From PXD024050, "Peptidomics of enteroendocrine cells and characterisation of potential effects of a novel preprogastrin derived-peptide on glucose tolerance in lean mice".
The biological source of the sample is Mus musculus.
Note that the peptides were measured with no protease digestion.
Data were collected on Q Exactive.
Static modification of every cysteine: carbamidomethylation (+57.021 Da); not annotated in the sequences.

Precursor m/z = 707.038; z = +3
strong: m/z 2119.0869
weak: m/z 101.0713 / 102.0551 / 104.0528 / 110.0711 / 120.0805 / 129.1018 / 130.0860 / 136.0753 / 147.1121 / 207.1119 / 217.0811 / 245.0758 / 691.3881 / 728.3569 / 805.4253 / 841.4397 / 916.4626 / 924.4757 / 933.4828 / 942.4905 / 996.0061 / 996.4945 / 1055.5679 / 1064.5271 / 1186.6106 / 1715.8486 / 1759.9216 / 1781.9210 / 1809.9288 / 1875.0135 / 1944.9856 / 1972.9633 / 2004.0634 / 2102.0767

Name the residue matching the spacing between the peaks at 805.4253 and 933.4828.
Taking the difference yields 128.0575, in agreement with glutamine (Q), residue mass 128.0586.

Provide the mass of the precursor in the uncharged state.
Result 2118.092 Da; calc: (m/z − 1.00728) × 3.

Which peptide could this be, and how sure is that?
DEVERVITIMQNPRQYK (very high)

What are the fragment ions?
{"prec": 2119.0869, "y1-18": 129.1018, "y5": 691.3881, "y8": 1064.5271, "b9": 1055.5679, "y7": 933.4828, "y16": 2004.0634, "y6": 805.4253, "b8": 942.4905, "y15": 1875.0135, "b8-18": 924.4757, "imm(Y)": 136.0753, "b7": 841.4397, "b15": 1809.9288, "b16": 1972.9633, "a16": 1944.9856, "b6": 728.3569, "imm(M)": 104.0528, "b10": 1186.6106, "y7-17": 916.4626, "imm(Q)": 101.0713, "b2": 245.0758, "a15": 1781.9210, "y1": 147.1121, "a2": 217.0811, "y1-17": 130.0860, "imm(E)": 102.0551}